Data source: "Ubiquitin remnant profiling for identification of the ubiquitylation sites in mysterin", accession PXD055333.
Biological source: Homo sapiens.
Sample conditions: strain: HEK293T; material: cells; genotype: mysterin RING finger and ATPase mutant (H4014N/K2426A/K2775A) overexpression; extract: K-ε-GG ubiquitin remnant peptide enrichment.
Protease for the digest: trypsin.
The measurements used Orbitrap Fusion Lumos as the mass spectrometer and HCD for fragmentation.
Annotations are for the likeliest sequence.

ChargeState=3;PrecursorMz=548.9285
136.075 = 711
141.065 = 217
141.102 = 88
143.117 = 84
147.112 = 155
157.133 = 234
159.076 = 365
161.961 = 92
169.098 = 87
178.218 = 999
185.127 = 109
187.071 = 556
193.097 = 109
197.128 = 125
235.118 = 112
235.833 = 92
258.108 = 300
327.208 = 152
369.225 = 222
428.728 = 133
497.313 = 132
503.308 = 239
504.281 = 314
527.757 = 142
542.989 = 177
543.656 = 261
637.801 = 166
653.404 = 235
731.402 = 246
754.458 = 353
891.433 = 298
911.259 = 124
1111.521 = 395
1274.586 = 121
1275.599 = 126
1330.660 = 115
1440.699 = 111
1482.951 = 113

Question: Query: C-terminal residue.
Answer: That is lysine (K).

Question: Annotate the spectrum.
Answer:
147.112,y1
504.281,y3
731.402,y5
891.433,y6
527.757,y7++
1111.521,y8
1274.586,y9
637.801,y9++
187.071,b2
258.108,b3
1440.699,y11-H2O
159.076,a2
157.133,internal AL-CO
185.127,internal AL
136.075,imm. Y
1275.599,y9 13C

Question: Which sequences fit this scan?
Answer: GEALYGYC[Carbamidomethyl]NLK[GG]DK
How sure: 98%